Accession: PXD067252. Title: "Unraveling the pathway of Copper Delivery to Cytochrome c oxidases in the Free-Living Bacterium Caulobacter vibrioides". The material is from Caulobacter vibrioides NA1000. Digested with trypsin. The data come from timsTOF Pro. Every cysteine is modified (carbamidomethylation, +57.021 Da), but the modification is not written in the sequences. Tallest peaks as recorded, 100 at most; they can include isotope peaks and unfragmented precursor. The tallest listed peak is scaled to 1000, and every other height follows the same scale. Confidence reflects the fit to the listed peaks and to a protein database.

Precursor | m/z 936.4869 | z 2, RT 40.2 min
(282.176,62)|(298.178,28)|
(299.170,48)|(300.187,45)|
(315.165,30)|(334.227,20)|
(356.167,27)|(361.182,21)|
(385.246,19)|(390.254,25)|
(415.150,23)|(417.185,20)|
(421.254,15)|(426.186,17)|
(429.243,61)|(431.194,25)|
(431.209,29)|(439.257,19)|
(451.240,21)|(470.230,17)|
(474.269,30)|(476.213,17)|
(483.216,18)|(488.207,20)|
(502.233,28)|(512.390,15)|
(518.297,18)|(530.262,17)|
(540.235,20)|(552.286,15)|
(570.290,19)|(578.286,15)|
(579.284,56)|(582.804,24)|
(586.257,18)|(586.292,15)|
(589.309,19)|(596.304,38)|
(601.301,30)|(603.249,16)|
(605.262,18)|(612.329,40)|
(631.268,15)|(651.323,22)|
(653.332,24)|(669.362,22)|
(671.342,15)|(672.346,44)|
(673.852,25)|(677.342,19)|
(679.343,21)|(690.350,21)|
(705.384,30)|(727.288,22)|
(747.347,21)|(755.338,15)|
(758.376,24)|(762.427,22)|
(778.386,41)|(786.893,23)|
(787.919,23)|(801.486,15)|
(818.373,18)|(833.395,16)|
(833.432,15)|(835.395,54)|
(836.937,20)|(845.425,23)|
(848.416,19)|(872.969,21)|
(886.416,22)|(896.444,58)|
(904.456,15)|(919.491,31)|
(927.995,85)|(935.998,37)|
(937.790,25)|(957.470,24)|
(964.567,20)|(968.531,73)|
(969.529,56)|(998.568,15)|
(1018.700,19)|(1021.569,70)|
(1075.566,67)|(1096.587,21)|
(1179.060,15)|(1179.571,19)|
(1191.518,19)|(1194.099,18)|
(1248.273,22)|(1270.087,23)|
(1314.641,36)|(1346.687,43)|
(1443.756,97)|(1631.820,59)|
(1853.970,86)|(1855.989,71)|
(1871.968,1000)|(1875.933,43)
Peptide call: LSVEPYSGAPLFHLDAR
Chance of being right: 99%
Modifications: none
Chemical formula: C86H130N22O25
Mass error: +0.8 ppm
Explained intensity: 43%
Bond coverage: 8 of 16
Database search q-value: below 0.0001
From protein: Phosphoserine phosphatase (CCNA_03141, A0A0H3CE17)
Location: 123-139
Measured neutral mass: 1870.959 Da
Order not fixed by the main ion series: L1-V3, Y6-S7, P10-H13, D15-R17
Identified fragments: y3 = 361.18, y4 = 474.27, y8 = 968.53, y10 = 1096.59, y12 = 1346.69, y12^2 = 673.85, y13 = 1443.76, y14^2 = 786.89, b3 = 300.19, b8 = 833.40, b9 = 904.46, y9-18 = 1021.57, y14-17^2 = 778.39, b3-18 = 282.18, b6-18 = 671.34, b7-18 = 758.38, b9-18 = 886.42, precursor = 1871.97, y8 isotope = 969.53